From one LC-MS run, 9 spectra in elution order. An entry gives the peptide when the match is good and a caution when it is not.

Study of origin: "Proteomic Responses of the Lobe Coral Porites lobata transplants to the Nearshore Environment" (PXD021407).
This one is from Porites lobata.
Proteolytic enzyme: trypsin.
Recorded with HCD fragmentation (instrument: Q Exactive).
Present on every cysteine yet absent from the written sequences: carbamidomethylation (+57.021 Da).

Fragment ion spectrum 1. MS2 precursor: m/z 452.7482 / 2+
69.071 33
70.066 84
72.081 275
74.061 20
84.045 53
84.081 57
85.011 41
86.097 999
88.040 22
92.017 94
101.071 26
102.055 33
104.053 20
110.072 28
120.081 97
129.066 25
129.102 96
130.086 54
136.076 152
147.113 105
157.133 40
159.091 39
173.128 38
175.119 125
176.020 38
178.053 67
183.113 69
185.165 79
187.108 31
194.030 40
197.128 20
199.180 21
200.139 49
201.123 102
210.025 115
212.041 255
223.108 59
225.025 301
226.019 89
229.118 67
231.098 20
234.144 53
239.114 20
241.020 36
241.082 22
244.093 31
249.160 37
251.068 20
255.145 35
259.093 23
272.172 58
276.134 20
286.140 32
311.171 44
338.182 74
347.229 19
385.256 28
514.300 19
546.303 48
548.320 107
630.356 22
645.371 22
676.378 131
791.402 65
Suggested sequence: LDQPIYR
How sure: likely, 70%
Close rivals: another sequence or form, long shot, 30%
Peak identities:
mz,ion
70.066,Imm-P
84.045,Imm-Q-NH3
86.097,Imm-L/I
88.040,Imm-D
101.071,Imm-Q
136.076,Imm-Y
175.119,y1
201.123,a2
229.118,b2
338.182,y2
548.320,y4
676.378,y5
791.402,y6

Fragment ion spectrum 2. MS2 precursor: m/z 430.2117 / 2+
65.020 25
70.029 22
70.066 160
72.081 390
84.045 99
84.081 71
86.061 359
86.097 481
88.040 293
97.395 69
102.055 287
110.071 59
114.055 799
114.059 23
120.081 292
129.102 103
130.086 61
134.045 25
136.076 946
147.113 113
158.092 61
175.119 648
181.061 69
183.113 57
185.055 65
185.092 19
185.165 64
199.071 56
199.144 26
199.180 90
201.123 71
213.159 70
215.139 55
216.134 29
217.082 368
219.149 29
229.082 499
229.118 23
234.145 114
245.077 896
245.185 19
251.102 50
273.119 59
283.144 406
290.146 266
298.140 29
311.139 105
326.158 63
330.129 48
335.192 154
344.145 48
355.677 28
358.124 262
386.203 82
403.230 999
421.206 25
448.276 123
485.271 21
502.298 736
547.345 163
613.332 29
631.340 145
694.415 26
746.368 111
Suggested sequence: (+42.01)-ADEVLDR
How sure: very likely, 95%
Elemental formula: C35H58N10O15 | Theoretical neutral mass: 858.4083 Da | Error: +0.6 ppm | Cleavages seen: 6 of 6 | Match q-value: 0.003
Peak identities:
mz,ion
72.081,Imm-V
84.045,Imm-E-H2O
86.061,a1
86.097,Imm-L/I
88.040,Imm-D
102.055,Imm-E
114.055,b1
158.092,y1-NH3
175.119,y1
185.165,int. VL-CO
201.123,int. EV-CO
213.159,int. VL
217.082,int. DE-CO
229.082,b2
229.118,int. EV
245.077,int. DE
273.119,y2-NH3
290.146,y2
330.129,a3
344.145,int. DEV
358.124,b3
386.203,y3-NH3
403.230,y3
421.206,parent-H2O 2+
485.271,y4-NH3
502.298,y4
613.332,y5-H2O
631.340,y5
746.368,y6
Probable second peptide in the scan: YFVLTSK, 2+, precursor 429.24. Ions: y1 147.113, y2 234.145, b2 311.139, y3 335.192, y4 448.276, y5 547.345, y6 694.415

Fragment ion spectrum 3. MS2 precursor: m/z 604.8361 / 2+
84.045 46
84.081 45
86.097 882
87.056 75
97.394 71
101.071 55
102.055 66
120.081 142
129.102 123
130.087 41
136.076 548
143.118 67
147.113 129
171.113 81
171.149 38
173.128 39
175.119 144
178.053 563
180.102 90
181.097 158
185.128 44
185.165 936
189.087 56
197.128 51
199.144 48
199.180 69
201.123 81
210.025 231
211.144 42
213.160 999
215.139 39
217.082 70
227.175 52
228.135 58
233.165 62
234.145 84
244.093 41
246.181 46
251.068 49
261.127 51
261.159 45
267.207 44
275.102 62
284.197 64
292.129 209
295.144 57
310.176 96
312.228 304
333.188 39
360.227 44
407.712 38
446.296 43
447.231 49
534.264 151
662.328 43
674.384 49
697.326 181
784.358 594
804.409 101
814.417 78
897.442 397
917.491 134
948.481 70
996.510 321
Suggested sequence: LVVLSYSNSAR
How sure: near certain, 99%
Elemental formula: C53H89N15O17 | Theoretical neutral mass: 1207.6561 Da | Error: +1.3 ppm | Cleavages seen: 8 of 10 | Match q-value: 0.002
Peak identities:
mz,ion
86.097,Imm-L/I
87.056,Imm-N
136.076,Imm-Y
171.149,int. VV-CO
173.128,int. LS-CO
175.119,y1
185.165,a2
199.144,int. VV
201.123,int. LS
213.160,b2
312.228,b3
333.188,y3
447.231,y4
534.264,y5
697.326,y6
784.358,y7
897.442,y8
996.510,y9

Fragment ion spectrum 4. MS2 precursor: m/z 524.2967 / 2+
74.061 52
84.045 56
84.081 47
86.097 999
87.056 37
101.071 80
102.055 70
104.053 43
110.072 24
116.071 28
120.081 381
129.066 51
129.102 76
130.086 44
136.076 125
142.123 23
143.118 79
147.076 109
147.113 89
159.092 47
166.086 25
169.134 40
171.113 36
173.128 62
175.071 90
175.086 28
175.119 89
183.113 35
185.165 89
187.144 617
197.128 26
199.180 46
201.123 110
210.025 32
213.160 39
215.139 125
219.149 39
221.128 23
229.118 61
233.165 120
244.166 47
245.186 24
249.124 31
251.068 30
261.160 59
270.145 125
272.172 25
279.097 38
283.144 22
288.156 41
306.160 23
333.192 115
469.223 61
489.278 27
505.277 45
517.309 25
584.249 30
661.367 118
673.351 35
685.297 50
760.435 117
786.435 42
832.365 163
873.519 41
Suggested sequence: SSLVNTIWK
How sure: likely, 80%
Close rivals: another sequence or form, long shot, 20%
Peak identities:
mz,ion
74.061,Imm-T
84.081,Imm-K-NH3
86.097,Imm-L/I
87.056,Imm-N
129.102,y1-H2O
130.086,y1-NH3
147.076,a2
147.113,y1
159.092,Imm-W
175.071,b2
270.145,b3-H2O
288.156,b3
333.192,y2
661.367,y5
760.435,y6
873.519,y7

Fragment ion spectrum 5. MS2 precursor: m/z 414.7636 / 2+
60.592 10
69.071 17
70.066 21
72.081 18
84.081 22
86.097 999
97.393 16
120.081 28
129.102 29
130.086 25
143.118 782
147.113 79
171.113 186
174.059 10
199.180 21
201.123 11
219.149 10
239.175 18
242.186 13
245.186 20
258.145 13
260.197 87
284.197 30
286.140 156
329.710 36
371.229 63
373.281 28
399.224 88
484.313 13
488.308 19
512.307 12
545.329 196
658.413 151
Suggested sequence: GLIGDIIK
How sure: very likely, 90%
Elemental formula: C38H69N9O11 | Theoretical neutral mass: 827.5117 Da | Error: +1.2 ppm | Cleavages seen: 6 of 7 | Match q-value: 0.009
Peak identities:
mz,ion
84.081,Imm-K-NH3
86.097,Imm-L/I
129.102,y1-H2O
130.086,y1-NH3
143.118,a2
147.113,y1
171.113,b2
242.186,y2-H2O
260.197,y2
284.197,b3
286.140,int. IGD
329.710,y6 2+
373.281,y3
399.224,int. LIGD
488.308,y4
545.329,y5
658.413,y6

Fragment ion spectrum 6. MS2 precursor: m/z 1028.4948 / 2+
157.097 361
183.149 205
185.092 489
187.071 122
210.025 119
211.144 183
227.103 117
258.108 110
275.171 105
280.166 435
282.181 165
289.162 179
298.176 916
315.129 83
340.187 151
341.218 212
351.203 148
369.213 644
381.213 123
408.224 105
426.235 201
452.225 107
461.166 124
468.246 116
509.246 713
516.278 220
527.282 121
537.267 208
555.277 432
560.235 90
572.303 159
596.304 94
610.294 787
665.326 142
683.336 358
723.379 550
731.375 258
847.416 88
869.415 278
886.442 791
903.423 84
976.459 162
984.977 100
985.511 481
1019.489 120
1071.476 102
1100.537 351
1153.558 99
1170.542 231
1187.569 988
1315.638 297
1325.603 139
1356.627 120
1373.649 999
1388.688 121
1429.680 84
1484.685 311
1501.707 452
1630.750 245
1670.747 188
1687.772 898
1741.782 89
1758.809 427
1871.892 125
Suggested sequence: (-17.03)-QYGEVLTEHIGDPNLMEK
How sure: toss-up, 40%
Close rivals: another sequence or form, toss-up, 60%
Peak identities:
mz,ion
461.166,b4
560.235,b5
683.336,y12-H2O 2+
731.375,y6
1019.489,parent-H2O 2+
1153.558,b10
1325.603,b12

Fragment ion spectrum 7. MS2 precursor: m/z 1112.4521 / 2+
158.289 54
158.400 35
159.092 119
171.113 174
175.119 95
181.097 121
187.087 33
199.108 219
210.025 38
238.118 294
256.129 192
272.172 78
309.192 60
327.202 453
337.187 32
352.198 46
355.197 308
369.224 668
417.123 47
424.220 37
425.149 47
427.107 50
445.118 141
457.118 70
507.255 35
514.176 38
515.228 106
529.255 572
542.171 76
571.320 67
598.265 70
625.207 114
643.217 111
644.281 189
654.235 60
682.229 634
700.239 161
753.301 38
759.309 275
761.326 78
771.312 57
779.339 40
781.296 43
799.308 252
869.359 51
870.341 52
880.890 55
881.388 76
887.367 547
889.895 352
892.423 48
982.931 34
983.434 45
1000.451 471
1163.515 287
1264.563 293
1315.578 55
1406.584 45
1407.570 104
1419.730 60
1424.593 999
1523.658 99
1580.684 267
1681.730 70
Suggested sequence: unknown

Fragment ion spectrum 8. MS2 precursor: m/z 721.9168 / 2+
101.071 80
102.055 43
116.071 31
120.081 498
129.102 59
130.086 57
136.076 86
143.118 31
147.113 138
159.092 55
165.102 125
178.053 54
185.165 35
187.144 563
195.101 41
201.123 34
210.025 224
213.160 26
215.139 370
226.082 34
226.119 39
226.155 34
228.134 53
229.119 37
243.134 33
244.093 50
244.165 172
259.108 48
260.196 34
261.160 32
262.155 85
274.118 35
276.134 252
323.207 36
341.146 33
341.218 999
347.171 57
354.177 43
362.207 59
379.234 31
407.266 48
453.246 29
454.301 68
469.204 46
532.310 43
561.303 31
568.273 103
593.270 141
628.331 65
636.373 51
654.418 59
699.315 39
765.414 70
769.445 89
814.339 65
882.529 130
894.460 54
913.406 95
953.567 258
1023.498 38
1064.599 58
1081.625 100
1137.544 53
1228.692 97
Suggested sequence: no peptide assigned

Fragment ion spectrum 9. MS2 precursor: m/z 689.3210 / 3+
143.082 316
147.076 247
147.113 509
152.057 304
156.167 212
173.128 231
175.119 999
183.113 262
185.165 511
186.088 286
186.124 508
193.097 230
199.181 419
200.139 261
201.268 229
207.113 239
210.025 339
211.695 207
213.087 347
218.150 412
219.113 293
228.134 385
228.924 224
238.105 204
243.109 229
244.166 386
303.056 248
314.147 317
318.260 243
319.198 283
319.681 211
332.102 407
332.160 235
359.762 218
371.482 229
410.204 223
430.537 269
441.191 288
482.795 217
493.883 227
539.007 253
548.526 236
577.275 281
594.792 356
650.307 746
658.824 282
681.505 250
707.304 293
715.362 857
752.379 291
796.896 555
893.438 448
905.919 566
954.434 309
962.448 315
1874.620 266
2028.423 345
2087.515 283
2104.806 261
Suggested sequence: AANGCYIQGHQNGSFAATAK
How sure: near certain, 98%
Elemental formula: C87H132N28O29S | Theoretical neutral mass: 2064.9436 Da | Error: -1.2 ppm | Cleavages seen: 9 of 19 | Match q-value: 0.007
Peak identities:
mz,ion
143.082,b2
147.113,y1
200.139,y2-H2O
218.150,y2
243.109,int. ANG
314.147,b4
319.198,y3
332.102,int. NGC
594.792,y12 2+
650.307,y13-NH3 2+
658.824,y13 2+
715.362,y14 2+
796.896,y15 2+
962.448,y18 2+